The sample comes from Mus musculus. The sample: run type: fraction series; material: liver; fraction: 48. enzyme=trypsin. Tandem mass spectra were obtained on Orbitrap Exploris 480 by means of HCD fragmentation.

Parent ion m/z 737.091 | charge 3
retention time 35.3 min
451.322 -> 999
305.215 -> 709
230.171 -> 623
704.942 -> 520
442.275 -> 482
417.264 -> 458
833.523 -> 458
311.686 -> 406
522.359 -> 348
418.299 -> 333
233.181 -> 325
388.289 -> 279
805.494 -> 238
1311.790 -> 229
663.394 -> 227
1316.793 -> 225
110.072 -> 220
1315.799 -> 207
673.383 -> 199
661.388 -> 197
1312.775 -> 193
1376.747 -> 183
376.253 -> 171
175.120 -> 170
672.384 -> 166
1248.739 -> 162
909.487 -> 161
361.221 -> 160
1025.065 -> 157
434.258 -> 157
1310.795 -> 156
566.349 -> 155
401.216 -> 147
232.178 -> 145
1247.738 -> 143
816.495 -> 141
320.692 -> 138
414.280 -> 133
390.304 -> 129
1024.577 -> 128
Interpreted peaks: 110.072 is imm H | 305.215 is cleaved tag | 390.304 is a1 | 417.264 is y4++ | 418.299 is b1 | 451.322 is y1 | 816.495 is y4-NH3 | 833.523 is y4 | 1376.747 is b9
Candidates, best first:
- (tmtpro)-ILYESTHLDPERK(tmtpro) [0.90]
Modified residues: a TMTpro tag on the N-terminus and a TMTpro tag on K13 | Molecular formula: C87[13C]14H163N21[15N]4O29 | Calculated monoisotopic mass: 2208.2400 Da | Share of listed intensity explained: 34% | Bond coverage: 3 of 12 | Source protein: Cytochrome c oxidase assembly protein COX20, mitochondrial (Cox20, Q9D7J4) | Position in protein: 98-110 | Protein's organism: Mus musculus | Residues whose order the peaks leave open: L2-D9, P10-R12